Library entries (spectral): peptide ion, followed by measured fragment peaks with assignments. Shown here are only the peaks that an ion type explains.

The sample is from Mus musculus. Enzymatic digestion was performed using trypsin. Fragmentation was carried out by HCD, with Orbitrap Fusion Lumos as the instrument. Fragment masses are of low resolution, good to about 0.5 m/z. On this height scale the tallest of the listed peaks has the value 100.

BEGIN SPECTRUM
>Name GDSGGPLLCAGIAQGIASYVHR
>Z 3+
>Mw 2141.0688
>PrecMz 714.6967
        m/z  Intensität   Zuordnung
      136.0          46  immonium Y
      173.0          24          b2
      175.1          43          y1
      312.2          32          y2
      356.1          21       b5-18
      374.2          21          b5
      411.3          26          y3
      551.4          24       y10^2
      574.3          31          y4
      636.6          26       y12^2
      661.4          48          y5
      723.5          46       y14^2
      732.4          89          y6
      733.4          28      y6 M+1
      780.1          37       y15^2
      800.6          23          b9
      845.4          23          y7
      884.9          31       y17^2
      902.6         100          y8
      903.6          41      y8 M+1
      913.7          21       y18^2
     1030.6          45          y9
     1031.6          22      y9 M+1
     1101.7          63         y10
     1102.6          29     y10 M+1
     1271.7          24         y12
END SPECTRUM
Reliability: confident

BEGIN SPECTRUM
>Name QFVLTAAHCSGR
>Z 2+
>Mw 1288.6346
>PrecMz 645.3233
        m/z  Intensität   Zuordnung
      157.0          13       y1-18
      175.1          43          y1
      215.1          14       y2-17
      248.1          34          a2
      258.1          31       b2-18
      276.1          43          b2
      357.1          22       b3-18
      358.2          27       b3-17
      375.2          33          b3
      422.2          15          y4
      458.3          19        y9^2
      470.2          22       b4-18
      488.2          15          b4
      559.2          31          y5
      581.3          17       y11^2
      613.3          15       y6-17
      630.3          32          y6
      636.7         100   prec-18^2
      701.4          46          y7
      702.3          13      y7 M+1
      713.5          23       b7-18
      802.4          87          y8
      803.4          28      y8 M+1
      915.5          70          y9
      916.5          22      y9 M+1
     1014.5          60         y10
     1015.5          29     y10 M+1
END SPECTRUM
Reliability: confident

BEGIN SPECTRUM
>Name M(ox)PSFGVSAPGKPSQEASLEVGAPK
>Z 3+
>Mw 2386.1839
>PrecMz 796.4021
        m/z  Intensität   Zuordnung
      129.2          61       y1-18
      147.1          13          y1
      217.0          16          a2
      226.1          32       y2-18
      244.1         100          y2
      314.1          18       b3-18
      315.2          18          y3
      332.1          18          b3
      354.1          17       y4-18
      372.1          36          y4
      461.2          21       b4-18
      471.4          19          y5
      536.4          21          b5
      600.3          20          y6
      635.3          15          b6
      657.0          33       y13^2
      775.3          59       b8-18
      800.6          20          y8
      833.4          12       y17^2
      871.5          15          y9
      877.2          40       y18^2
      926.5          14       y19^2
      955.2          51       y20^2
     1000.6          21         y10
     1028.8          25       y21^2
     1072.2          25       y22^2
     1128.7          12         y11
     1215.8          17         y12
     1312.7          82         y13
     1313.7          42     y13 M+1
END SPECTRUM
Reliability: confident